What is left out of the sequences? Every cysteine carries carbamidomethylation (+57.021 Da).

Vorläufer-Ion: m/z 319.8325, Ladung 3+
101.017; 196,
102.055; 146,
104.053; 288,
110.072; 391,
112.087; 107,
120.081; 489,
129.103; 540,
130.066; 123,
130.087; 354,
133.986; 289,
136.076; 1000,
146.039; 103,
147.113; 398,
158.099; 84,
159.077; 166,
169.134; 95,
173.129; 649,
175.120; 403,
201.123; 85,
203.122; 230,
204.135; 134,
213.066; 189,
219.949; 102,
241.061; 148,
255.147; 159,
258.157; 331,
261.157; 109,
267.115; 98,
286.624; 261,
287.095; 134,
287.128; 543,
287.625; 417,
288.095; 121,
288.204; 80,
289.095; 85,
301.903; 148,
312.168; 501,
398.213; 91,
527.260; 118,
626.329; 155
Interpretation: SLMVEHNK
Reliability: confident
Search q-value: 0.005
Source protein: Glucosamine-6-phosphate isomerase (101746460, A0A8R2ANB0)
Position in protein: 257-264
Protein's organism: Bombyx mori
Measured neutral mass: 956.476 Da
Order not fixed by the main ion series: S1-L2
Fragment ions:
101.017; 196 none,
102.055; 146 immonium E,
104.053; 288 immonium M,
110.072; 391 immonium H,
112.087; 107 none,
120.081; 489 none,
129.103; 540 y1-H2O,
130.066; 123 none,
130.087; 354 y1-NH3,
133.986; 289 none,
136.076; 1000 none,
146.039; 103 none,
147.113; 398 y1,
158.099; 84 none,
159.077; 166 none,
169.134; 95 none,
173.129; 649 a2,
175.120; 403 none,
201.123; 85 b2,
203.122; 230 none,
204.135; 134 none,
213.066; 189 none,
219.949; 102 none,
241.061; 148 none,
255.147; 159 none,
258.157; 331 none,
261.157; 109 y2,
267.115; 98 none,
286.624; 261 none,
287.095; 134 none,
287.128; 543 none,
287.625; 417 none,
288.095; 121 none,
288.204; 80 none,
289.095; 85 none,
301.903; 148 none,
312.168; 501 none,
398.213; 91 y3,
527.260; 118 y4,
626.329; 155 y5

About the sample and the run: Source species: Bombyx mori. Experimental condition: material: whole animal; time: pupa, day 3 post-pupation; stage: pupa. Proteins were cut into peptides with trypsin. Instrument: Orbitrap Exploris 480, HCD.